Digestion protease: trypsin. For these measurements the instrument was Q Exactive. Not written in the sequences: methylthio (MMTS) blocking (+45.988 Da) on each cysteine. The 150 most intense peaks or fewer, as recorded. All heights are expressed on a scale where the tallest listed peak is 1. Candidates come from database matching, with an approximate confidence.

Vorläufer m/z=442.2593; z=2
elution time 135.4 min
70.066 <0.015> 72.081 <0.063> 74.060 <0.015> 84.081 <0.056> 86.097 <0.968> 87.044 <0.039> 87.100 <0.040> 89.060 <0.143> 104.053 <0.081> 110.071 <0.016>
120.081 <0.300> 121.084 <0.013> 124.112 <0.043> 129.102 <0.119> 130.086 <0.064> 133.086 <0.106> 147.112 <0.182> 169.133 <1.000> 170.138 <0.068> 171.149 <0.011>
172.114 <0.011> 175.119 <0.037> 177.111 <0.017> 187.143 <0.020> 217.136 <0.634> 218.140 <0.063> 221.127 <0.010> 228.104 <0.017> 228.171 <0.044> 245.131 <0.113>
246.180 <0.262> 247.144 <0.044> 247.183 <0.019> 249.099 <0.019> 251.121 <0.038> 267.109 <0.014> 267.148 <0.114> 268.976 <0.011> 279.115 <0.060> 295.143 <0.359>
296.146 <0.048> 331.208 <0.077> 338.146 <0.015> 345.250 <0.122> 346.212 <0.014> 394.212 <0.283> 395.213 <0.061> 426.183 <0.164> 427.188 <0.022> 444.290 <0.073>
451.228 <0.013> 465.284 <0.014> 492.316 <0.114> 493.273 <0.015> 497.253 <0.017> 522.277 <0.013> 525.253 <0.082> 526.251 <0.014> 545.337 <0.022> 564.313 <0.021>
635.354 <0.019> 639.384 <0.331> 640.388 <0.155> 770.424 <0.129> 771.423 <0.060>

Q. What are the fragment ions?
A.
147.112 → y1 +K
246.180 → y2 +V
345.250 → y3 +V
492.316 → y4 +F
639.384 → y5 +F
770.424 → y6 +M
245.131 → b2 +LM
129.102 → y1-H2O
130.086 → y1-NH3
228.171 → y2-H2O
217.136 → a2
247.144 → internal FV
251.121 → internal MF-CO
267.148 → internal FF-CO
279.115 → internal MF
295.143 → internal FF
346.212 → internal FVV
394.212 → internal FFV
426.183 → internal MFF
525.253 → internal MFFV
72.081 → immonium V
84.081 → immonium K-NH3
86.097 → immonium L/I
104.053 → immonium M
120.081 → immonium F
87.100 → immonium L/I isotope
121.084 → immonium F isotope
218.140 → a2 isotope
247.183 → y2 isotope
296.146 → internal FF isotope
395.213 → internal FFV isotope
427.188 → internal MFF isotope
640.388 → y5 isotope
771.423 → y6 isotope

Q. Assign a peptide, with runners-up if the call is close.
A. LMFFVVK (confident, 99%)